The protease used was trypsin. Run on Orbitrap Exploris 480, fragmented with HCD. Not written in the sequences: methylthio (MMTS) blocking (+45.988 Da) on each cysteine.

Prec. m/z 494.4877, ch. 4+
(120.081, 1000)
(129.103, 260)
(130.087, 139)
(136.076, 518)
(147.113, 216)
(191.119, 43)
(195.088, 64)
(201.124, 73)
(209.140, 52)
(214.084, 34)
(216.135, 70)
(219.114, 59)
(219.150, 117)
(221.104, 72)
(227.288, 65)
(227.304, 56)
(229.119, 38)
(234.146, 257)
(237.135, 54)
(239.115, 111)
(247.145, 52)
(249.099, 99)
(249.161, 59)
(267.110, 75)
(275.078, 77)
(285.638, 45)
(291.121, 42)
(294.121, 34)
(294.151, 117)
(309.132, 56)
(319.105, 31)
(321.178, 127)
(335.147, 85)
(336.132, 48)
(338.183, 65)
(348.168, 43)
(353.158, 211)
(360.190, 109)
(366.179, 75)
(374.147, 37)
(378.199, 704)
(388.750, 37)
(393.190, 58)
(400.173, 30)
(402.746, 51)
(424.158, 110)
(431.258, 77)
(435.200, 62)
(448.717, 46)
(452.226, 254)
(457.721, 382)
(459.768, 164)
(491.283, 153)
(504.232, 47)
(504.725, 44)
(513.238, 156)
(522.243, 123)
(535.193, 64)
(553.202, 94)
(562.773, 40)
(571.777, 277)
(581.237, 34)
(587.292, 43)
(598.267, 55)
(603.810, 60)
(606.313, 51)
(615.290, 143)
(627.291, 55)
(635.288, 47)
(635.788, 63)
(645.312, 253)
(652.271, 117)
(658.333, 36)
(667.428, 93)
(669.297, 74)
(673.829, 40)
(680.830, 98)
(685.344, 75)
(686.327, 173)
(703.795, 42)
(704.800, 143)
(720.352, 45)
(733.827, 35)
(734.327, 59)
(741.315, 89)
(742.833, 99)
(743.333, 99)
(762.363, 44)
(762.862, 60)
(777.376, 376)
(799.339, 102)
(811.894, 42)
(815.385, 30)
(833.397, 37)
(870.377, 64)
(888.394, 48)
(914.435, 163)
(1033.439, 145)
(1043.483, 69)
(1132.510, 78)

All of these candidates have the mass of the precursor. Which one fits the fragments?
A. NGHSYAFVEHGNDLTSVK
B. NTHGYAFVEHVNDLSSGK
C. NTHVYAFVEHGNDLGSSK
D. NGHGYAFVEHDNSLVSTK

Option C.

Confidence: 99%
What each peak is: y1 +K (147.113), y2 +S (234.146), y3 +S (321.178), y4 +G (378.199), y5 +L (491.283), y6 +D (606.313), y7 +N (720.352), y8 +G (777.376), y9 +H (914.435), y9++ (457.721), y10 +E (1043.483), y10++ (522.243), y11++ +V (571.777), y12++ +F (645.312), y13++ +A (680.830), y14++ +Y (762.363), y15++ +V (811.894), y16+++ +H (587.292), b3 +NTH (353.158), b4 +V (452.226), b5 +Y (615.290), b6 +A (686.327), b7 +F (833.397), b13++ (742.833), y1-H2O (129.103), y1-NH3 (130.087), y2-H2O (216.135), y4-H2O (360.190), y9-H2O++ (448.717), y10-H2O++ (513.238), y11-H2O++ (562.773), b3-H2O (335.147), b3-NH3 (336.132), b4-NH3 (435.200), b5-NH3 (598.267), b6-NH3 (669.297), b7-H2O (815.385), b13-H2O++ (733.827), b13-NH3++ (734.327), a6 (658.333), internal AF-CO (191.119), internal HG (195.088), internal VE-CO (201.124), internal HV-CO (209.140), internal AF (219.114), internal FV-CO (219.150), internal TH-H2O (221.104), internal VE (229.119), internal HV (237.135), internal TH (239.115), internal FV (247.145), internal EH-H2O (249.099), internal EH (267.110), internal HGN (309.132), internal THV (338.183), internal VEH-H2O (348.168), internal VEH (366.179), internal HGND (424.158), immonium F (120.081), immonium Y (136.076), b13++ iso1 (743.333), y14++ iso1 (762.862)